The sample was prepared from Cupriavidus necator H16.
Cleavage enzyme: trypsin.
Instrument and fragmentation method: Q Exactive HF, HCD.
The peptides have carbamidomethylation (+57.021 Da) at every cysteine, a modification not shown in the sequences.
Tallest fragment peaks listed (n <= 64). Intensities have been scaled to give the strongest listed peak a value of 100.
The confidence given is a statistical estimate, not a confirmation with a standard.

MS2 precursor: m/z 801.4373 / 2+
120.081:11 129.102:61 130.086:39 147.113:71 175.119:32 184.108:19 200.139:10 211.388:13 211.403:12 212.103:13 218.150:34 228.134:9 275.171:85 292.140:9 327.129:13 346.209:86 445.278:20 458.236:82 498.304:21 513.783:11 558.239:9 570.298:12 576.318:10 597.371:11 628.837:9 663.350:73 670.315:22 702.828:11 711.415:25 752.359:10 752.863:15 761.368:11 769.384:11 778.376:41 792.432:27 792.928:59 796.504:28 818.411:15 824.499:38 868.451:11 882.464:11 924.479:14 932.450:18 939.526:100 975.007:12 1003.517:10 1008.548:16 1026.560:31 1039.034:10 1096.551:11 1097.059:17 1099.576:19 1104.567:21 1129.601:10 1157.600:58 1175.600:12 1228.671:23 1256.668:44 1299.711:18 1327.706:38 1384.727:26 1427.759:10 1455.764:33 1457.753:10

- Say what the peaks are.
  y1 +K 147.113, y2 +A 218.150, y3 +G 275.171, y4 +A 346.209, y5 +V 445.278, y6 +M 576.318, y7 +S 663.350, y8 +N[Deamidated] 778.376, y11 +VNI 1104.567, b4 498.304, b5 +V 597.371, b6 +N 711.415, b7 +I 824.499, b8 +N[Deamidated] 939.526, b9 +S 1026.560, b9^2+ 513.783, b10 +M 1157.600, b11 +V 1256.668, b11^2+ 628.837, b12 +A 1327.706, b13 +G 1384.727, b14 +A 1455.764, y1-H2O 129.102, y1-NH3 130.086, y2-H2O 200.139, y14-H2O 1427.759, b9-H2O 1008.548, b10-H2O^2+ 570.298, a7 796.504, a10 1129.601, a11 1228.671, a12 1299.711, p-H2O^2+ 792.432, p-NH3^2+ 792.928, internal-NI 228.134

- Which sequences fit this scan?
  RLVEVNIN[Deamidated]SMVAGAK - confident

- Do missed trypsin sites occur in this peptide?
  1 skipped, after R1.

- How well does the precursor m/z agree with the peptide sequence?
  The deviation from the calculated m/z of 801.4376 is -0.4 ppm.